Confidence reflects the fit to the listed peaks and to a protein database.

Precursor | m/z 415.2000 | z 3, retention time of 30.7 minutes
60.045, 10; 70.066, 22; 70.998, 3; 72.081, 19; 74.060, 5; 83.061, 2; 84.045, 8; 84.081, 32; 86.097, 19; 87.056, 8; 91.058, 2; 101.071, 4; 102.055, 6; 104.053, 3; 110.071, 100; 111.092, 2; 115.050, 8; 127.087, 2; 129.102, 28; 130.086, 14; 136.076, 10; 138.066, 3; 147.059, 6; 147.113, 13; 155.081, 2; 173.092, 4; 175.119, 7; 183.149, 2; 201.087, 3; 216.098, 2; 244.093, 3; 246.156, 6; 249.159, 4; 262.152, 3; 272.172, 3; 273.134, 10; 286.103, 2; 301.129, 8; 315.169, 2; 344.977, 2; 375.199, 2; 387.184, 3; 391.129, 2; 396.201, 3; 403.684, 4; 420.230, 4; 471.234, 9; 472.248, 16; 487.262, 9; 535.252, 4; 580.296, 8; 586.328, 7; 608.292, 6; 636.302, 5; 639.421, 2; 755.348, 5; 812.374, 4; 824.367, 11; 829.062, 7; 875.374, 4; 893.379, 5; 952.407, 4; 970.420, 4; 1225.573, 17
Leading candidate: HYLGHTDC[+71.0371]VK
Probability: 99%
Modified residues: propionamide on C8 | Chemical formula: C54H82N16O16S | Monoisotopic mass: 1242.5815 Da | Precursor mass error: -2.7 ppm | Share of listed intensity explained: 60% | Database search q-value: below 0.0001 | Source protein: Echinoderm microtubule-associated protein-like 4 (EML4, Q9HC35) | Location: 304-313 | Precursor neutral mass: 1242.578 Da | Order not shown by the fragments: H1-Y2, L3-G4, C8-V9
Ions assigned:
* 147.11 = y1
* 74.06 = y1^2
* 420.23 = y3
* 535.25 = y4
* 636.30 = y5
* 387.18 = y6^2
* 301.13 = b2
* 471.23 = b4
* 608.29 = b5
* 824.37 = b7
* 129.10 = y1-H2O
* 130.09 = y1-NH3
* 755.35 = y6-H2O
* 812.37 = y7-H2O
* 396.20 = b3-H2O
* 403.68 = b7-H2O^2
* 273.13 = a2
* 580.30 = a5
* 391.13 = internal-TDC[+71.0371]
* 72.08 = V immonium
* 84.08 = K-NH3 immonium
* 86.10 = L/I immonium
* 110.07 = H immonium
* 136.08 = Y immonium

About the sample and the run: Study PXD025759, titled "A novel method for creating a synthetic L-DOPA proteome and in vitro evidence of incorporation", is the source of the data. This sample is of Homo sapiens origin. The sample: strain: SH-SY5Y; material: cell lysate tryptic digest (pooled, untreated cells); treatment: none (unconverted control digest); dose: none. Proteins were proteolysed with trypsin. The instrument used was Q Exactive.